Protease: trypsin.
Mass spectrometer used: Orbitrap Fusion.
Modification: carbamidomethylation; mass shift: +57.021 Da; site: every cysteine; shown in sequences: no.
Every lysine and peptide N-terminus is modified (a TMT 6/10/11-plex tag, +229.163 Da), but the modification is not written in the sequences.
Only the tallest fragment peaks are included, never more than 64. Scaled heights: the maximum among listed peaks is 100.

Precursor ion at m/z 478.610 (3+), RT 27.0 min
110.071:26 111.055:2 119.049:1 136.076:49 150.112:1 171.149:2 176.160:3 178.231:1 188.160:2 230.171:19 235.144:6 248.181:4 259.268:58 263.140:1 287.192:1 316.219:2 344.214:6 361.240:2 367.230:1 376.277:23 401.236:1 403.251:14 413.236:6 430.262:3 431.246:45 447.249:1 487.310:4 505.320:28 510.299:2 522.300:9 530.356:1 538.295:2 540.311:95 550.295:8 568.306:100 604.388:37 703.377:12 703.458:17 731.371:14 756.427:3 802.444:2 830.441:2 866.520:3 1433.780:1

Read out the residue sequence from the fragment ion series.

The 3+ precursor at m/z 478.610 corresponds to a neutral mass of 1432.808 Da.

y ladder as read from the C-terminus, with water plus a proton (19.018) as the base:
y1 376.277: +357.259 = K(+229.16)
y2 505.320: +129.043 = E
y3 604.388: +99.068 = V
y4 703.458: +99.070 = V
y5 866.520: +163.062 = Y
Spacing between the final y ion and MH+: 567.30 = a stretch of undetermined residues

b ions in order from the N-terminus, measured from a proton (1.007):
b1 287.192: +286.185 = G with the terminal +229.16
b2 344.214: +57.022 = G
b3 431.246: +87.032 = S
b4 568.306: +137.060 = H
b5 731.371: +163.065 = Y
b6 830.441: +99.070 = V
MH+ - H2O - last b ion: 585.36 = a stretch of undetermined residues

The matched peptide reads GGSHYVVEK and has a calculated mass of 1432.808 Da.

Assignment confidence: very strong, 99%
Identified fragments:
110.071  immonium H
136.076  immonium Y
230.171  cleaved tag
235.144  internal YV-CO
263.140  internal YV
287.192  b1
316.219  a2
344.214  b2
376.277  y1
403.251  a3
413.236  b3-H2O
431.246  b3
487.310  y2-H2O
505.320  y2
540.311  a4
550.295  b4-H2O
568.306  b4
604.388  y3
703.377  a5
703.458  y4
731.371  b5
802.444  a6
830.441  b6
866.520  y5